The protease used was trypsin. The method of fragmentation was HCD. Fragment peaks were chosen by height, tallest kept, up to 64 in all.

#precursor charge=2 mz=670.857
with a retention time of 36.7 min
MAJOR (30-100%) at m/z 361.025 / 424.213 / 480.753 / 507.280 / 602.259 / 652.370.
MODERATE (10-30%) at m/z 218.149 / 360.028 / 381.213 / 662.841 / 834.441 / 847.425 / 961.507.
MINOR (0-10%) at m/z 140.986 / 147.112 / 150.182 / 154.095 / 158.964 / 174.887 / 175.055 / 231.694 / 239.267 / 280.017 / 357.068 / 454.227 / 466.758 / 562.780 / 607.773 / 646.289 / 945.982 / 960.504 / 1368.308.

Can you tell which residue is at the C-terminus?
Lysine (K)

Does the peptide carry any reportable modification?
The answer is no.

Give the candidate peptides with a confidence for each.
{"RVNHPNELYAK": "almost certain"}

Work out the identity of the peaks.
147.112 y(1), 218.149 y(2), 381.213 y(3), 424.213 b(7)^2, 454.227 int PNEL, 480.753 b(8)^2, 507.280 b(4), 834.441 y(7), 847.425 b(7), 960.504 b(8)

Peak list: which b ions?
b4, b7 and b8.

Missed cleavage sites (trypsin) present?
Total missed: 1 (after R1).